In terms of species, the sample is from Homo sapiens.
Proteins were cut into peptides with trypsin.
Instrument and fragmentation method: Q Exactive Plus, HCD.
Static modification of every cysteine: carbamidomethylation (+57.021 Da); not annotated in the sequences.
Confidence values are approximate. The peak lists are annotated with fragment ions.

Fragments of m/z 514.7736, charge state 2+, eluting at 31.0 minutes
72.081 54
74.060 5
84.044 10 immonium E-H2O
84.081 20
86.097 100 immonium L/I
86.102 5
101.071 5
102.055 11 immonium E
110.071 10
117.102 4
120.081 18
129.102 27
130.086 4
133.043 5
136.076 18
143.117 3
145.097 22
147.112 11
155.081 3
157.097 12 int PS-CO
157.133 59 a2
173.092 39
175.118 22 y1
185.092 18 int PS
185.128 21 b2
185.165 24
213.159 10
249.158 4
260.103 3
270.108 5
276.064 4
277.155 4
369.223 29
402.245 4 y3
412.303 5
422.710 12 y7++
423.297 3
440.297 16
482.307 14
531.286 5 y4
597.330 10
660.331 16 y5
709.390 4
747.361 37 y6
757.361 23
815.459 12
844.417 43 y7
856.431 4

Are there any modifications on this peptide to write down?
Negative.

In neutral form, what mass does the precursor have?
Neutral mass = 2 × (m/z − 1.00728) = 1027.533 Da.

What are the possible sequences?
ALPSEELNR (prob. 99%)

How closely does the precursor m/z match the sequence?
Calculation gives m/z 514.7722, hence an error of +2.7 ppm.

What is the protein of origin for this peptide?
Eukaryotic translation initiation factor 4 gamma 1 (EIF4G1, Q04637), residues 1437 to 1445.

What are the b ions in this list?
b2.